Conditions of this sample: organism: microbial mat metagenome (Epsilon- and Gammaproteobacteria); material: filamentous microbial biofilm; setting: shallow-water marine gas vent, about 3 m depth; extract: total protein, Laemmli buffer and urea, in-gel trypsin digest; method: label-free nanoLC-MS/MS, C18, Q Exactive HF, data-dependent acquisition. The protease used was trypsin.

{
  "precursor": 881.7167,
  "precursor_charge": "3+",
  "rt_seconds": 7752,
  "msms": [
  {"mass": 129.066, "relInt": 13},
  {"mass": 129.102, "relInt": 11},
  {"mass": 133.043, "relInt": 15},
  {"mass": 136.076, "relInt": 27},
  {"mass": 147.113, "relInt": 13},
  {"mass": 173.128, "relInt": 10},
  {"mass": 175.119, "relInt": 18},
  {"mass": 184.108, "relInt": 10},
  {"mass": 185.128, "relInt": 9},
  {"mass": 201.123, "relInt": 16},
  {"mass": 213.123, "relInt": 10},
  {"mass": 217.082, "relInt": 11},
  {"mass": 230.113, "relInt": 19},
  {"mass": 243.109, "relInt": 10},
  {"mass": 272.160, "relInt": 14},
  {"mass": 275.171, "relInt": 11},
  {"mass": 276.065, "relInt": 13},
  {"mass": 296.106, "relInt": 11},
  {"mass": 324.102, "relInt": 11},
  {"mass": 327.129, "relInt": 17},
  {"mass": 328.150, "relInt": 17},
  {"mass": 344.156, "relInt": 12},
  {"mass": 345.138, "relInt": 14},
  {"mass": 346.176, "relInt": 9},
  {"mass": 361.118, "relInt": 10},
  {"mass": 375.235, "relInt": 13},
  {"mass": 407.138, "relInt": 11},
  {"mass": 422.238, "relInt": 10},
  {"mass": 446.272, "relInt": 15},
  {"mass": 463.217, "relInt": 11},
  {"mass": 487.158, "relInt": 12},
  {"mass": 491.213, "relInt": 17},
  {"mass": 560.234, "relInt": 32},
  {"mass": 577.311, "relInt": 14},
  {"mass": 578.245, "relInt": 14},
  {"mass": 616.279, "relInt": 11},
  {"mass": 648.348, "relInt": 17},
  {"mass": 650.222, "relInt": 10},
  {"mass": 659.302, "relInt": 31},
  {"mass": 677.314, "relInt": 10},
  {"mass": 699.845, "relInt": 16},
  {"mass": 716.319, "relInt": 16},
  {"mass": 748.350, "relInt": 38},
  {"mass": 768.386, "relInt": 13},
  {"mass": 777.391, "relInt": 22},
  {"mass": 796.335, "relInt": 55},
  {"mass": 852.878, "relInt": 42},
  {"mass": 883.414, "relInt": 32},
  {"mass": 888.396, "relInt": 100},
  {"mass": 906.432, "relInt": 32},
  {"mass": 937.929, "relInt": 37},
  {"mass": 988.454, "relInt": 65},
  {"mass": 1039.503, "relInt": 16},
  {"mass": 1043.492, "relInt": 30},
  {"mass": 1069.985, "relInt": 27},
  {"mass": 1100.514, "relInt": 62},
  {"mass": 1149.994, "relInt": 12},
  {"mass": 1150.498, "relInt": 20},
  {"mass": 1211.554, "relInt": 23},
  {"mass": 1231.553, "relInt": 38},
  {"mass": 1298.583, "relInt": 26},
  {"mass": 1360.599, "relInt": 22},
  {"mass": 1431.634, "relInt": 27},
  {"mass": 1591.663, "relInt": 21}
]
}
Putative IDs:
1. AGTS(fo)C(cam)YTVALC(cam)AEMGHEEAMASIR [0.85]
2. AGT(fo)SC(cam)YTVALC(cam)AEMGHEEAMASIR [0.05]
The site of the modification is ambiguous.
Formula: C107H171N31O39S4; Error: +1.9 ppm; Share of listed intensity explained: 70%
Peak assignments (top candidate):
b2: 129.066
imm C(cam): 133.043
imm Y: 136.076
internal-TV-CO: 173.128
y1: 175.119
internal-AL: 185.128
internal-TV: 201.123
internal-TS(fo): 217.082
b3: 230.113
internal-TVA: 272.160
internal-S(fo)C(cam): 276.065
internal-C(cam)Y-CO: 296.106
internal-C(cam)Y: 324.102
b4-H2O: 327.129
b4: 345.138
internal-C(cam)AE: 361.118
y3: 375.235
y4: 446.272
b5-H2O: 487.158
y5: 577.311
y11++: 616.279
y6: 648.348
b6-H2O: 650.222
y13++: 716.319
y7: 777.391
y14++: 796.335
y15++: 852.878
y16++: 888.396
y8: 906.432
y17++: 937.929
y18++: 988.454
y9: 1043.492
y19++: 1069.985
y10: 1100.514
y20++: 1149.994
y20++ isotope: 1150.498
y11: 1231.553
y12: 1360.599
y13: 1431.634
y14: 1591.663